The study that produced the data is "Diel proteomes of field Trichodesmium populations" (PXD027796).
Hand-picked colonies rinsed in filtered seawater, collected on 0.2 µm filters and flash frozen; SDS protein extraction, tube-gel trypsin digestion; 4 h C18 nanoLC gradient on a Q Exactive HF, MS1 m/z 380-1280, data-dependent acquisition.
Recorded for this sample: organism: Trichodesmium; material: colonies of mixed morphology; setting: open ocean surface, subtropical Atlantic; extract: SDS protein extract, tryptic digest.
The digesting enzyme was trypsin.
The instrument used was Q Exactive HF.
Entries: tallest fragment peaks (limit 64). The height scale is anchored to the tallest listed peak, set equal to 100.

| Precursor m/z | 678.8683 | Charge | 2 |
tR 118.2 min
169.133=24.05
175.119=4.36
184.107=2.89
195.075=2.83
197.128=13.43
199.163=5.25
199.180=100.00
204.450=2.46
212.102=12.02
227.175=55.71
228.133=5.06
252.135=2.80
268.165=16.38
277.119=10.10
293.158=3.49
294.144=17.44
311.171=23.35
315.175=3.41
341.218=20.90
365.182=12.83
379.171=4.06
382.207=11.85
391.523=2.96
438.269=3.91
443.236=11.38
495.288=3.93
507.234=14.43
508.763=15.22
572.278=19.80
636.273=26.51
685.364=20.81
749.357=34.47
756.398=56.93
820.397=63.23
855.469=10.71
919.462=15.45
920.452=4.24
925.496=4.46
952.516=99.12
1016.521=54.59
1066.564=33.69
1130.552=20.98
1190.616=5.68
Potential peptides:
#1 LINPVAIEQGM(+15.99)R - 0.99
PTMs: oxidation on M11; Calculated monoisotopic mass: 1355.7231 Da; Matched intensity: 91%; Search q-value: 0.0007; Specificity: one end was not made by the enzyme; Residues the ladder does not order: G10-M11
Peak labels: 169.133 (PV-CO internal), 175.119 (y1), 184.107 (NP-CO internal), 197.128 (PV internal), 199.180 (a2), 212.102 (NP internal), 227.175 (b2), 228.133 (IN internal), 268.165 (PVA internal), 311.171 (NPV internal), 315.175 (y3-CH4SO), 341.218 (b3), 379.171 (y3), 382.207 (NPVA internal), 438.269 (b4), 443.236 (y4-CH4SO), 507.234 (y4), 508.763 (y9^2+), 572.278 (y5-CH4SO), 636.273 (y5), 685.364 (y6-CH4SO), 749.357 (y6), 756.398 (y7-CH4SO), 820.397 (y7), 855.469 (y8-CH4SO), 919.462 (y8), 952.516 (y9-CH4SO), 1016.521 (y9), 1066.564 (y10-CH4SO), 1130.552 (y10)